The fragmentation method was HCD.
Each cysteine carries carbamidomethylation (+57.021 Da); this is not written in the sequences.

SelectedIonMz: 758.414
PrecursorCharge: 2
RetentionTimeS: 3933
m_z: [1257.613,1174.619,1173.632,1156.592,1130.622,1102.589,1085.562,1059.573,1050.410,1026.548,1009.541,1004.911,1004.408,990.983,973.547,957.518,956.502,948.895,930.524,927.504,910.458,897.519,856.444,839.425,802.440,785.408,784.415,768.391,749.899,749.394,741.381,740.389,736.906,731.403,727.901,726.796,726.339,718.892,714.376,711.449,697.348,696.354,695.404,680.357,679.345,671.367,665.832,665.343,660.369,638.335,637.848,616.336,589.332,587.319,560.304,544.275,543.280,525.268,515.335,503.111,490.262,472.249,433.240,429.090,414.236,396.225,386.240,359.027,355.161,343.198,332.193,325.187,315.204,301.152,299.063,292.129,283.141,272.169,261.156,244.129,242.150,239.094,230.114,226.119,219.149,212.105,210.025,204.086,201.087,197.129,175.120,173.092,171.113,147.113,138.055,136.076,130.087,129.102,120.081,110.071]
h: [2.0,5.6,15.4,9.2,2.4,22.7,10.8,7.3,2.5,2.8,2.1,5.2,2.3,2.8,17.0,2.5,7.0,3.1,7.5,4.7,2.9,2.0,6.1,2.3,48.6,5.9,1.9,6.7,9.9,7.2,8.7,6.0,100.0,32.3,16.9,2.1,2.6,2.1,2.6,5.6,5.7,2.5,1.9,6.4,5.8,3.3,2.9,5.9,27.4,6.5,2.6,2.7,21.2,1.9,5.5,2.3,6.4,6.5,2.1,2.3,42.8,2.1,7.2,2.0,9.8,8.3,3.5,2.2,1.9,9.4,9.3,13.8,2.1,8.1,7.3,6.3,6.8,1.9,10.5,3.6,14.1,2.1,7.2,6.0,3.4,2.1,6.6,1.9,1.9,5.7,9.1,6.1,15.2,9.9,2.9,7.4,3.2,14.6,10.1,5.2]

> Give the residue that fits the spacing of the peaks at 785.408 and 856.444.
The residue matching the gap of 71.036 is alanine (A), residue mass 71.037.

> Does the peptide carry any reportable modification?
Yes, specifically carbamylation on K7.

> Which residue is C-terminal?
Lysine, K.

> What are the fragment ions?
147.113 → y1
261.156 → y2
332.193 → y3
433.240 → y4
490.262 → y5
589.332 → y6
660.369 → y7
731.403 → y8
802.440 → y9
973.547 → y10
1102.589 → y11
1173.632 → y12
587.319 → y12 2+
637.848 → y13 2+
171.113 → b2
242.150 → b3
343.198 → b4
414.236 → b5
543.280 → b6
714.376 → b7
785.408 → b8
856.444 → b9
927.504 → b10
1026.548 → b11
129.102 → y1-H2O
130.087 → y1-NH3
244.129 → y2-NH3
472.249 → y5-H2O
956.502 → y10-NH3
1085.562 → y11-NH3
1156.592 → y12-NH3
325.187 → b4-H2O
396.225 → b5-H2O
525.268 → b6-H2O
697.348 → b7-NH3
768.391 → b8-NH3
839.425 → b9-NH3
910.458 → b10-NH3
1009.541 → b11-NH3
315.204 → a4
386.240 → a5
749.394 → p-H2O 2+
749.899 → p-NH3 2+
173.092 → internal AT
201.087 → internal AE
212.105 → internal GAT-H2O
230.114 → internal GAT
283.141 → internal EK(carb)-H2O
301.152 → internal EK(carb)

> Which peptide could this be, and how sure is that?
1. LGATAEK(carb)AAAVGTANK, probability 99%

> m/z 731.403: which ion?
The annotation at m/z 731.403 is y8, which stands for the last 8 residues (AAVGTANK), charge 1+.

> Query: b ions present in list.
b2, b3, b4, b5, b6, b7, b8, b9, b10 and b11.

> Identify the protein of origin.
Vinculin (VCL, P18206), residues 640 to 655.

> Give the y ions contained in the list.
y1, y2, y3, y4, y5, y6, y7, y8, y9, y10, y11, y12 and y13.